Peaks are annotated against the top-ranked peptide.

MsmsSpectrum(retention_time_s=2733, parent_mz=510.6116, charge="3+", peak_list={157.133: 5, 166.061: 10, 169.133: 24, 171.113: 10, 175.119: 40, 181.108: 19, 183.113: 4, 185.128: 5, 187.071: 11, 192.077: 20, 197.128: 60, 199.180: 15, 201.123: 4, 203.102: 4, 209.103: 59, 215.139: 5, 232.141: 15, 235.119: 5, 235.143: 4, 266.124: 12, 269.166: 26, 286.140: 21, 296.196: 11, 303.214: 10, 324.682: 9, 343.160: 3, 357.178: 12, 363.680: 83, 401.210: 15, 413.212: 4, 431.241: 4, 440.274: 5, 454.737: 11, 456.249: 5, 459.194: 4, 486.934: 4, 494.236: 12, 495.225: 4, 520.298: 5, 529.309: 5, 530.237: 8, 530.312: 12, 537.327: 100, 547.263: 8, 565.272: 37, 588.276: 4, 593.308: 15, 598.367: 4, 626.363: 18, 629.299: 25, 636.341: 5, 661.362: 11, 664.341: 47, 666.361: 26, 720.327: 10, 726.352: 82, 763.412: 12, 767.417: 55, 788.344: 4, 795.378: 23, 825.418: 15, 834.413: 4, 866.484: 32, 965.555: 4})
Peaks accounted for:
ion	m/z
y1 +R	175.119
y2 +K	303.214
y3 +H	440.274
y4 +P	537.327
y4²⁺	269.166
y5 +E	666.361
y6 +T	767.417
y7 +V	866.484
y8 +V	965.555
y12²⁺	661.362
y13³⁺ +H	486.934
b2 +AH	209.103
b3 +G	266.124
b5 +ID	494.236
b6 +A	565.272
b7 +V	664.341
b8 +V	763.412
y4-NH3	520.298
y5-H2O²⁺	324.682
b6-H2O	547.263
a2	181.108
internal GI	171.113
internal VT-H2O	183.113
internal DA	187.071
internal VT	201.123
internal PH	235.119
internal GID	286.140
internal GIDA	357.178
Candidate sequences:
1. AHGIDAVVTEPHKR 0.99
Calculated monoisotopic mass: 1528.8110 Da; Share of listed intensity explained: 52%; Bonds covered: 12 of 13; Precursor neutral mass: 1528.813 Da

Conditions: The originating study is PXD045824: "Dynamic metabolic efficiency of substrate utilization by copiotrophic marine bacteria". Organisms in this study: Alteromonas macleodii and Ruegeria pomeroyi DSS-3. Sample details: strain: DSS-3; material: cells; medium: acetate. The proteins were cleaved with trypsin. Acquisition instrument: Orbitrap Fusion.